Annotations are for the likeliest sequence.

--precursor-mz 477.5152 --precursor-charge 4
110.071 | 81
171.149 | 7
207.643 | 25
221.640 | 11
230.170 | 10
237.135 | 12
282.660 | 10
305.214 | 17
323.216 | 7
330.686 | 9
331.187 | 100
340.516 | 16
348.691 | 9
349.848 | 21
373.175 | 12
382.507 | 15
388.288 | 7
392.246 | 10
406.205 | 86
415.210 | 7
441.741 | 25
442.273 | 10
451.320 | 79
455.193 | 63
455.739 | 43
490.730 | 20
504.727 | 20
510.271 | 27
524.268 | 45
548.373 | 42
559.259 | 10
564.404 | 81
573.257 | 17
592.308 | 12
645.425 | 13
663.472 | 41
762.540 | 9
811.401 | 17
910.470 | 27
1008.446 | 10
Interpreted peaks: 110.07 = imm H, 221.64 = b1 2+, 237.14 = int(VH), 305.21 = whole tag, 348.69 = b4-H3PO4 2+, 382.51 = b7 3+, 406.21 = b5-H3PO4 2+, 442.27 = b1, 451.32 = y1, 455.19 = b5 2+, 455.74 = b6-H3PO4 2+, 504.73 = b6 2+, 524.27 = b7-H3PO4 2+, 564.40 = y2, 573.26 = b7 2+, 663.47 = y3, 762.54 = y4, 811.40 = b5-H3PO4, 910.47 = b6-H3PO4, 1008.45 = b6
Possible peptides:
  [TMTpro]-HS[Phospho]GQDVHVVLK[TMTpro], 99%
Mods: a TMTpro tag on the N-terminus, phosphorylation on S2 and a TMTpro tag on K11 | Elemental formula: C69[13C]14H138N19[15N]4O25P | Precursor mass error: -0.3 ppm | Share of listed intensity explained: 64% | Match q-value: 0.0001 | From protein: NSFL1 cofactor p47 (Nsfl1c, Q9CZ44) | Protein positions: 175-185

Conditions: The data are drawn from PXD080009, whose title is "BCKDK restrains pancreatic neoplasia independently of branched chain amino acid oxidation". The sample analysed here came from Mus musculus. Recorded for this sample: material: pancreas tissue; extract: phosphopeptide enrichment (Fe-NTA). Digest: trypsin. Data were collected with HCD fragmentation on Orbitrap Fusion Lumos.